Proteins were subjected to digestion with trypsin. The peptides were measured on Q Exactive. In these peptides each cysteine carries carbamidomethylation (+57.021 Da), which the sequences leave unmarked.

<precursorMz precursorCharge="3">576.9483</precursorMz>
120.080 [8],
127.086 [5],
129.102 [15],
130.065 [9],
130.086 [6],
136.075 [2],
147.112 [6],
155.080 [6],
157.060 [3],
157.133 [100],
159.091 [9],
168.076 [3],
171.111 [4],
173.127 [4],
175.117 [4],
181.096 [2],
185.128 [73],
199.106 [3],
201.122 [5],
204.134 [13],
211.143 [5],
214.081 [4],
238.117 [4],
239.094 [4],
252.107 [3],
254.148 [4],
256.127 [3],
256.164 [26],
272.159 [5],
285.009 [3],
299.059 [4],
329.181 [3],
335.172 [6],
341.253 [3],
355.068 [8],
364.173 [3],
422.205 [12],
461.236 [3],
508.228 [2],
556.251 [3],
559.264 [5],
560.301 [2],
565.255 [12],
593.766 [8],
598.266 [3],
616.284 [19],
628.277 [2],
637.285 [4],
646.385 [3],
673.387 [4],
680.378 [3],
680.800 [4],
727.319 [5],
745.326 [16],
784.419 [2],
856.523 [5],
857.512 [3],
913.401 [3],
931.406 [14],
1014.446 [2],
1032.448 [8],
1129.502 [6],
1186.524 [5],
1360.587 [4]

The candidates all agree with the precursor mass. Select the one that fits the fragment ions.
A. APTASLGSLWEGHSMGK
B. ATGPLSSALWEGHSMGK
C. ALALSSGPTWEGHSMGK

Result: C, ALALSSGPTWEGHSMGK. How many b and y ions does each candidate match? 8 for A, 8 for B and 18 for C.

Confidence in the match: almost certain, 99%
Interpreted peaks: internal GP-28 = 127.086; y1-18 = 129.102; y1-17 = 130.086; y1 = 147.112; internal GP = 155.080; a2 = 157.133; imm(W) = 159.091; internal PT-28 = 171.111; internal LS-28 = 173.127; internal PT-18 = 181.096; b2 = 185.128; internal PT = 199.106; internal LS = 201.122; y2 = 204.134; internal GPT-18 = 238.117; internal ALS-18 = 254.148; internal GPT = 256.127; b3 = 256.164; internal ALS = 272.159; y3 = 335.172; y4 = 422.205; y10-18(2+) = 556.251; y5 = 559.264; y10(2+) = 565.255; y11(2+) = 593.766; y6 = 616.284; y12-18(2+) = 628.277; y12(2+) = 637.285; y13(2+) = 680.800; y7-18 = 727.319; y7 = 745.326; y8-18 = 913.401; y8 = 931.406; y9-18 = 1014.446; y9 = 1032.448; y10 = 1129.502; y11 = 1186.524; y13 = 1360.587